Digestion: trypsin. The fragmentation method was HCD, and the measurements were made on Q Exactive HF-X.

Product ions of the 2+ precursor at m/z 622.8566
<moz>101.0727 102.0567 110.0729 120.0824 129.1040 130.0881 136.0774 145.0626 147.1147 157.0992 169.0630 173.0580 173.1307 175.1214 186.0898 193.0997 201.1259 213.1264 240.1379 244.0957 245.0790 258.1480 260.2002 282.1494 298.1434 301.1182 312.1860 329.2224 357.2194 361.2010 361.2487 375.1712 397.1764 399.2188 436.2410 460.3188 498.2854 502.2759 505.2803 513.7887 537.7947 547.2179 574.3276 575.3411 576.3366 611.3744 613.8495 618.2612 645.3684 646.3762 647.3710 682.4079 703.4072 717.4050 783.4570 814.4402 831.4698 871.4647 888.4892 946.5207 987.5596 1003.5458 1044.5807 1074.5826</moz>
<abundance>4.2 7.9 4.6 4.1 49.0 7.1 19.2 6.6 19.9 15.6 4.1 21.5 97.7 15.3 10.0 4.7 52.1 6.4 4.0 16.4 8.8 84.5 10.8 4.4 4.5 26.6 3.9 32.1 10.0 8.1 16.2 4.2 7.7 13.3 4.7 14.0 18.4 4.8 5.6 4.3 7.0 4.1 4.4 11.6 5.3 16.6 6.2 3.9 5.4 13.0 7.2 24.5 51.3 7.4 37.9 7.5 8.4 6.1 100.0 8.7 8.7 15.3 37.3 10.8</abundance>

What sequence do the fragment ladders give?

The uncharged mass of the precursor at m/z 622.8566 (2+) is 1243.699 Da.

y series, read from the C-terminus, beginning at water plus a proton (19.018):
y1 147.1147: +128.0969 = K
y2 260.2002: +113.0855 = L/I
y3 361.2487: +101.0485 = T
y4 460.3188: +99.0701 = V
y5 575.3411: +115.0223 = D
y ion 703.4072: +128.0661 = maybe Q, or A + G; order not shown
y ion 831.4698: +128.0626 = Q
y ion 888.4892: +57.0194 = G
y ion 987.5596: +99.0704 = V
y ion 1044.5807: +57.0211 = G
What remains between the final y ion and the whole peptide (MH+)? 200.13 = maybe L/I + S, or T + V; order not shown

b ladder as read from the N-terminus, with a proton (1.007) as the base:
b2 201.1259: +200.1186 = maybe L/I + S, or T + V; order not shown
b3 258.1480: +57.0221 = G
b4 357.2194: +99.0714 = V

Result: [200.1186 Da]GVGQ[128.0661 Da]DVTLK, incomplete where a mass is shown. Leu and Ile weigh the same, so both are written L.

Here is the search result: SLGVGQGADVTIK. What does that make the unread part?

The gap of 200.1186 is SL, calculated 200.116.
The gap of 128.0661 is GA, calculated 128.059.
The whole peptide comes to 1243.677 Da, against 1243.699 measured.

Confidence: almost certain
Peak identities: y9 = 888.4892, a2 = 173.1307, b3 = 258.1480, b2 = 201.1259, y7 = 703.4072, y1-H2O = 129.1040, y11 = 1044.5807, a4 = 329.2224, y1 = 147.1147, internal GAD = 244.0957, y3 = 361.2487, internal GV = 157.0992, y4 = 460.3188, y5 = 575.3411, y2 = 260.2002, internal GQ = 186.0898, b4 = 357.2194, y10 = 987.5596, y8 = 831.4698, y8-NH3 = 814.4402, y1-NH3 = 130.0881, prec-H2O++ = 613.8495, y9-NH3 = 871.4647, y11-H2O++ = 513.7887, Imm-Q = 101.0727, b3-H2O = 240.1379